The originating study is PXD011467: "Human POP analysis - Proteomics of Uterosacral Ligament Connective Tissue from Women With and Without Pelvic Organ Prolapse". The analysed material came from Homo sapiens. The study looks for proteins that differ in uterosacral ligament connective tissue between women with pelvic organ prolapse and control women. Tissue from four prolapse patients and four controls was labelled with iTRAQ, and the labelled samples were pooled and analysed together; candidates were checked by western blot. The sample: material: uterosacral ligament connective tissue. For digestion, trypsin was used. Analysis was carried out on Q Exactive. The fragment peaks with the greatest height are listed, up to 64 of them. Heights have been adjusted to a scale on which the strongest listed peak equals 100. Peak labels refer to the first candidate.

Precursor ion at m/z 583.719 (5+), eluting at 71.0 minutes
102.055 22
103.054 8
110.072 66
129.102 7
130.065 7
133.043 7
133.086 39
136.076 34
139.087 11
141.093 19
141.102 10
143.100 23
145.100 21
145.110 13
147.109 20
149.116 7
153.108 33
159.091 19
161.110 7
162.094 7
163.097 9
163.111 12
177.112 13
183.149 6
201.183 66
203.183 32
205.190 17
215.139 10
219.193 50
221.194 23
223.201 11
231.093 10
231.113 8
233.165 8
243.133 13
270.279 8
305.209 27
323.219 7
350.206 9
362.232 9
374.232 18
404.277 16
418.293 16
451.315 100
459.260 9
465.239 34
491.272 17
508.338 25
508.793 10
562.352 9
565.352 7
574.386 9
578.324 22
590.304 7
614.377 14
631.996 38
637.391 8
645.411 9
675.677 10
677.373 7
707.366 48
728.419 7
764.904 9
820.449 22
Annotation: 451.315 is y(1), 614.377 is y(2), 728.419 is y(3), 465.239 is b(1), 578.324 is b(2), 707.366 is b(3), 820.449 is b(4), 677.373 is internal-EDK(itraq8), 102.055 is Imm-E, 133.043 is Imm-C(cam), 136.076 is Imm-Y, 305.209 is whole tag
Ranked matches:
* (itraq8)-C(cam)LELFTELAEDK(itraq8)ENYK(itraq8)	0.90
Modifications: an iTRAQ 8-plex tag on the N-terminus, carbamidomethylation on C1, an iTRAQ 8-plex tag on K12 and an iTRAQ 8-plex tag on K16
Calculated mass: 2913.5562 Da
Backbone bonds with an ion: 7 of 15
Protein: Heat shock protein HSP 90-alpha (HSP90AA1, P07900)
Observed mass: 2913.559 Da
Order not fixed by the main ion series: F5-E13